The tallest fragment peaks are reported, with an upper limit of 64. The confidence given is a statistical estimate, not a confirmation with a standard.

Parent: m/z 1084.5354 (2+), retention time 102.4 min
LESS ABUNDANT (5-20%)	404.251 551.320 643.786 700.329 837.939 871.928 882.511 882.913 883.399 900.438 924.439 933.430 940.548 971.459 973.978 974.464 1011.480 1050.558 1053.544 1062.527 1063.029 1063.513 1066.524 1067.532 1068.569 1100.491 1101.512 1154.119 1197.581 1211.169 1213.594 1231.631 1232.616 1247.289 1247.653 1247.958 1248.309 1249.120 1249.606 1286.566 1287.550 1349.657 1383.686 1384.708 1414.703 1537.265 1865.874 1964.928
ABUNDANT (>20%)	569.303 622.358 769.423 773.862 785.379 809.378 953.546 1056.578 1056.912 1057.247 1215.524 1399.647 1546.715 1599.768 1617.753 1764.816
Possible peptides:
#1 RVPTDSEWEDALFAFTVGK [99%]
Modifications: none
Elemental formula: C99H146N24O31
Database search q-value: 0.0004
Precursor neutral mass: 2167.056 Da
Residues whose order the peaks leave open: R1-D5, S6-E7
Peak identities: y(4) = 404.251, y(5) = 551.320, b(5) = 569.303, y(6) = 622.358, b(11)++ = 643.786, b(12)++ = 700.329, y(7) = 769.423, b(13)++ = 773.862, b(7) = 785.379, b(14)++ = 809.378, y(8) = 882.511, b(15)++ = 882.913, b(16)-H2O++ = 924.439, b(16)++ = 933.430, y(9) = 953.546, b(8) = 971.459, b(17)-H2O++ = 973.978, b(17)-NH3++ = 974.464, b(18)++ = 1011.480, y(10)-H2O = 1050.558, y(10) = 1068.569, b(9) = 1100.491, b(10) = 1215.524, b(11) = 1286.566, y(12) = 1383.686, b(12) = 1399.647, b(13) = 1546.715, y(14) = 1599.768, b(14) = 1617.753, b(15) = 1764.816, b(16) = 1865.874, b(17) = 1964.928

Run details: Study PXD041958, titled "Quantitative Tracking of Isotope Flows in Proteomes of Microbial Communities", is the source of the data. The study develops a proteomic stable isotope probing method that identifies and quantifies 15N incorporation into thousands of proteins from microbial community samples. It was validated with acid mine drainage biofilm standards of known 15N enrichment and then used to follow 15N flow from established into regrowing biofilms over time. These runs are repeat injections of one dynamic SIP sample at the first time point. Sample conditions: organism: acid mine drainage microbial community; material: biofilm; time: time point 0; setting: laboratory bioreactor, 40 °C, aerobic. Digest: trypsin. Tandem mass spectra were obtained on LTQ Orbitrap Velos by means of CID fragmentation.